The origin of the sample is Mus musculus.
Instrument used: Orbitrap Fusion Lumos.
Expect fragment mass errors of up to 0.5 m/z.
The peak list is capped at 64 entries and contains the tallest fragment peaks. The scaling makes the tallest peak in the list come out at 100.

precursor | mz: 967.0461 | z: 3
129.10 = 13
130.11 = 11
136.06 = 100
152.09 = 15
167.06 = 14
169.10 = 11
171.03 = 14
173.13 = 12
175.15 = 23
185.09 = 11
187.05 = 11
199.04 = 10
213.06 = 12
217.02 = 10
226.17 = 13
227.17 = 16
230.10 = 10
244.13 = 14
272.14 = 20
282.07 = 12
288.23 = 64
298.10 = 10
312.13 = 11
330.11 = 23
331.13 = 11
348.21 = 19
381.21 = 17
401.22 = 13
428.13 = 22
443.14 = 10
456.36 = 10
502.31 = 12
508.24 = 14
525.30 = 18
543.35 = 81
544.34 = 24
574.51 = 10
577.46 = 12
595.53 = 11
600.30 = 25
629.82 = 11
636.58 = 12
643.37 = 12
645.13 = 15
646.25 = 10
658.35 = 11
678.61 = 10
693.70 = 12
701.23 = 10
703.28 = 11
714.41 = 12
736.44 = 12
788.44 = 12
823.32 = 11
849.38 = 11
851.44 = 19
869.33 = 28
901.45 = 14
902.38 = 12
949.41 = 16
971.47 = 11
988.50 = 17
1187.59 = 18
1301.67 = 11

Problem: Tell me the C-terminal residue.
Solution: Arginine, i.e. R.

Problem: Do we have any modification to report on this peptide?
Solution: Yes, it carries phosphorylation on S3 and phosphorylation on S8.

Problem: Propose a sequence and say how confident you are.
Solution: YDS[Phospho]DGEKS[Phospho]DDNLVVDVSNEDPSSPR
Confidence: 0.90
Runners-up: Y[Phospho]DS[Phospho]DGEKSDDNLVVDVSNEDPSSPR (0.05)
Localization is not certain.

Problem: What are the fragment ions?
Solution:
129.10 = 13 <?>
130.11 = 11 <?>
136.06 = 100 <immonium Y>
152.09 = 15 <?>
167.06 = 14 <?>
169.10 = 11 <?>
171.03 = 14 <?>
173.13 = 12 <?>
175.15 = 23 <y1>
185.09 = 11 <?>
187.05 = 11 <?>
199.04 = 10 <?>
213.06 = 12 <?>
217.02 = 10 <?>
226.17 = 13 <?>
227.17 = 16 <?>
230.10 = 10 <?>
244.13 = 14 <?>
272.14 = 20 <y2 or y5++>
282.07 = 12 <?>
288.23 = 64 <?>
298.10 = 10 <?>
312.13 = 11 <?>
330.11 = 23 <?>
331.13 = 11 <?>
348.21 = 19 <b3-H3PO4>
381.21 = 17 <?>
401.22 = 13 <?>
428.13 = 22 <b3-H2O>
443.14 = 10 <?>
456.36 = 10 <?>
502.31 = 12 <?>
508.24 = 14 <?>
525.30 = 18 <y5-H2O>
543.35 = 81 <y5>
544.34 = 24 <y5 iso1>
574.51 = 10 <?>
577.46 = 12 <?>
595.53 = 11 <?>
600.30 = 25 <?>
629.82 = 11 <?>
636.58 = 12 <?>
643.37 = 12 <?>
645.13 = 15 <?>
646.25 = 10 <?>
658.35 = 11 <y6>
678.61 = 10 <?>
693.70 = 12 <b11++>
701.23 = 10 <b12-H3PO4++ or y13++>
703.28 = 11 <?>
714.41 = 12 <?>
736.44 = 12 <?>
788.44 = 12 <?>
823.32 = 11 <?>
849.38 = 11 <b14++>
851.44 = 19 <?>
869.33 = 28 <?>
901.45 = 14 <y8>
902.38 = 12 <?>
949.41 = 16 <?>
971.47 = 11 <y9-NH3>
988.50 = 17 <y9>
1187.59 = 18 <?>
1301.67 = 11 <y12>

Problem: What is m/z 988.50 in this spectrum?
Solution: The peak at m/z 988.50 is assigned to y9, which represents the last 9 residues (SNEDPSSPR), charge 1+.

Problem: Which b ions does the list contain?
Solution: b11 and b14.

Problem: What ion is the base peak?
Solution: m/z: 136.06 | Ion: immonium Y | Description: the immonium ion of tyrosine

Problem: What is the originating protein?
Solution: Transducin-like enhancer protein 4 (Tle4, Q62441), residues 243 to 267.